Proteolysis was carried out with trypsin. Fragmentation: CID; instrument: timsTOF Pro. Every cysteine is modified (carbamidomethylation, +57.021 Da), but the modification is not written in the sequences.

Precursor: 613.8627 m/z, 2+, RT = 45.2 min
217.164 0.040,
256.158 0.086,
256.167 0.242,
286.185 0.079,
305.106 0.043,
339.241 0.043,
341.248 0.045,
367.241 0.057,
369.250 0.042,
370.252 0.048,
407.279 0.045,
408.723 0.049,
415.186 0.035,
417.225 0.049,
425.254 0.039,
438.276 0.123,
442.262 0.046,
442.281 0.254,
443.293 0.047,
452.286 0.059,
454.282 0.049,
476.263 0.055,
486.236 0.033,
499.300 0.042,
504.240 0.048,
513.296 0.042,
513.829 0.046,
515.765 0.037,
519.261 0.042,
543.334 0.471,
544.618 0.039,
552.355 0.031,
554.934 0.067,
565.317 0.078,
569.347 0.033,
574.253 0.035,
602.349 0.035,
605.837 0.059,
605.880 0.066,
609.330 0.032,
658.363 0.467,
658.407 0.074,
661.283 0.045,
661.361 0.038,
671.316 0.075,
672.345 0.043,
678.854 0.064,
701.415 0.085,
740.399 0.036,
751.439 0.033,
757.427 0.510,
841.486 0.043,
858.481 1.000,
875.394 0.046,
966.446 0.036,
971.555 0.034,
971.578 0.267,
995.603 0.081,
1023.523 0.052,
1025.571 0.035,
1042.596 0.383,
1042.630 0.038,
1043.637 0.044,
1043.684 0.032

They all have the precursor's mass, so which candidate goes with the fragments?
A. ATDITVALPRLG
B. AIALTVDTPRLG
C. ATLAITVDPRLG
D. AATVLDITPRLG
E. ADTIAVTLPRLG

B fits best. A count of matched b and y ions gives 2 for A, 9 for B, 2 for C, 2 for D and 2 for E.

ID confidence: near certain
Fragment annotation: 442.28 = y4; 543.33 = y5; 658.36 = y6; 757.43 = y7; 858.48 = y8; 971.56 = y9; 1042.60 = y10; 256.17 = b3; 369.25 = b4; 425.25 = y4-NH3; 740.40 = y7-NH3; 1025.57 = y10-NH3; 513.30 = y10-NH3++; 569.35 = y11-H2O++; 452.29 = b5-H2O